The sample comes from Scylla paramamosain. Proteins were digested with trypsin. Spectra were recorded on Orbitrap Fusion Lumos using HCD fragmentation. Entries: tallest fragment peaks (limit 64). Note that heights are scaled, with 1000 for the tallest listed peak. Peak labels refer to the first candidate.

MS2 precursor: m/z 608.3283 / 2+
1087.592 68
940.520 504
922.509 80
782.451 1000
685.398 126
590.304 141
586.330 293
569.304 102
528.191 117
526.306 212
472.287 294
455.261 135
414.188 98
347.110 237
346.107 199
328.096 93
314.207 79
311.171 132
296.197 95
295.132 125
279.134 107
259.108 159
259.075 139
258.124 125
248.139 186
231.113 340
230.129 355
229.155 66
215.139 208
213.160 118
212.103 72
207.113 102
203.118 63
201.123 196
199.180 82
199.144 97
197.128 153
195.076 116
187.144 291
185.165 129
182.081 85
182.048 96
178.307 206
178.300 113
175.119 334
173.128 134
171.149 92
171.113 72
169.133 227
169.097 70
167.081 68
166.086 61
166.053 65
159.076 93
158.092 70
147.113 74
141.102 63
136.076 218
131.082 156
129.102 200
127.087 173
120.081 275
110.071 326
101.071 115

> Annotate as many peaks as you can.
[(101.071, "a1"), (120.081, "Imm-F"), (158.092, "y1-NH3"), (175.119, "y1"), (248.139, "a2"), (258.124, "b2-H2O"), (259.108, "b2-NH3"), (311.171, "internal-PVN"), (455.261, "y4-NH3"), (472.287, "y4"), (569.304, "y5-NH3"), (586.330, "y5"), (685.398, "y6"), (782.451, "y7"), (922.509, "y9-H2O"), (940.520, "y9"), (1087.592, "y10")]

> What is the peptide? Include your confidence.
* QFGTPVNPSIR	99%

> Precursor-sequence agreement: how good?
The m/z should be 608.3277 in theory, so the error is +1.0 ppm.